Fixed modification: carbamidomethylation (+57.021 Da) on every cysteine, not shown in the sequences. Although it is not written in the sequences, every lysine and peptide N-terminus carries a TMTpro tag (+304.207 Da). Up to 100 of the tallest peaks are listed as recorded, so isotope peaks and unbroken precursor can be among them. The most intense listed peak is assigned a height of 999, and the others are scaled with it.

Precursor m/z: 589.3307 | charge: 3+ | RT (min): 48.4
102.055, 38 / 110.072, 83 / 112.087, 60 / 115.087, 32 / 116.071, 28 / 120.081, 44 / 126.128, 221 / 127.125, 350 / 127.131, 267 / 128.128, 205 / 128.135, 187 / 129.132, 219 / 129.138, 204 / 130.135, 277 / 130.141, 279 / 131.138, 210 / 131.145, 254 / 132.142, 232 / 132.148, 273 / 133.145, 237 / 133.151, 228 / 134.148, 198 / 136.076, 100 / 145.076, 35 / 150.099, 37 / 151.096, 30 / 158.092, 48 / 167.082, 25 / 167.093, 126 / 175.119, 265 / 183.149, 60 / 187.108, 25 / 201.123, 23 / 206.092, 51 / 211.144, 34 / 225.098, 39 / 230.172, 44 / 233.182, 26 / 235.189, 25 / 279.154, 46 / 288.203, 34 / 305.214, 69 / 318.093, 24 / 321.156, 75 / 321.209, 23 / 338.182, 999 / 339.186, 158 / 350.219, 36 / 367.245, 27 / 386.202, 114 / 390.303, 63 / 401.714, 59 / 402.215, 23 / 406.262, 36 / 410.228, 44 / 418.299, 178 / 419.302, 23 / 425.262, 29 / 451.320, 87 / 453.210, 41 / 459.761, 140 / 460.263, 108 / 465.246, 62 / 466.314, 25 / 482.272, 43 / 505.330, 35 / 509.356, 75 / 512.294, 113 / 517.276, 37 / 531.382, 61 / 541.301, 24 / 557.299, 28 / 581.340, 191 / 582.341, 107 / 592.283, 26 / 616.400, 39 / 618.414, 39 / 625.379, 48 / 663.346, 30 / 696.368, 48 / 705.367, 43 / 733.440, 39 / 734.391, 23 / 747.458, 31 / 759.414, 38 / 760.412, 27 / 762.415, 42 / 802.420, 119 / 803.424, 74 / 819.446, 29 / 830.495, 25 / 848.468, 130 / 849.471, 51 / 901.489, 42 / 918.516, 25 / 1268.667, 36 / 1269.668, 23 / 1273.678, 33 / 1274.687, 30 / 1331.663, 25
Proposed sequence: ILSDDVPIRDYR - high
PTMs: only the fixed ones | Error: +0.4 ppm | Intensity explained: 77% | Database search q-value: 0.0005 | Protein: UV excision repair protein RAD23 homolog A (RAD23A, P54725) | Protein's organism: Homo sapiens | Neutral mass: 1764.970 Da
Fragment annotation: y1 175.119 | y2 338.182 | y3 453.210 | y6 819.446 | y6++ 410.228 | y7 918.516 | y7++ 459.761 | y8++ 517.276 | b1 418.299 | b2 531.382 | b3 618.414 | b4 733.440 | b5 848.468 | y1-NH3 158.092 | y2-NH3 321.156 | y4-NH3 592.283 | y5-NH3 705.367 | y6-NH3 802.420 | y6-NH3++ 401.714 | y7-NH3 901.489 | y11-NH3 1331.663 | a1 390.303 | int(PI-CO) 183.149 | int(LS) 201.123 | int(PI) 211.144 | int(SDD) 318.093 | int(PIR) 367.245 | int(VPIR) 466.314 | int(PIRD) 482.272 | immonium R-NH3 112.087 | immonium Y 136.076 | cleaved tag 305.214 | tag reporter 126.128 | tag reporter 127.125 | tag reporter 127.131 | tag reporter 128.128 | tag reporter 128.135 | tag reporter 129.132 | tag reporter 129.138 | tag reporter 130.135 | tag reporter 130.141 | tag reporter 131.138 | tag reporter 131.145 | tag reporter 132.142 | tag reporter 132.148 | tag reporter 133.145 | tag reporter 133.151 | tag reporter 134.148 | y2 M+1 339.186 | y6-NH3++ M+1 402.215 | b1 M+1 419.302 | y7++ M+1 460.263 | y6-NH3 M+1 803.424 | b5 M+1 849.471

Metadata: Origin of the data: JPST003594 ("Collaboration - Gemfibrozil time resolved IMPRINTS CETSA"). Biological source: Homo sapiens. Time-resolved IMPRINTS-CETSA (thermal shift proteomics) study of PC3 prostate cancer cells treated with 1 mM gemfibrozil, to find proteins whose thermal stability changes over time after treatment. DMSO control and four treatment times (30 min, 2 h, 6 h, 12 h) in three biological replicates were TMT16-multiplexed per heating temperature and fractionated before LC-MS. Recorded for this sample: strain: PC3; fraction: 8. The proteins were cleaved with trypsin. Note that the data were acquired on Q Exactive with HCD fragmentation.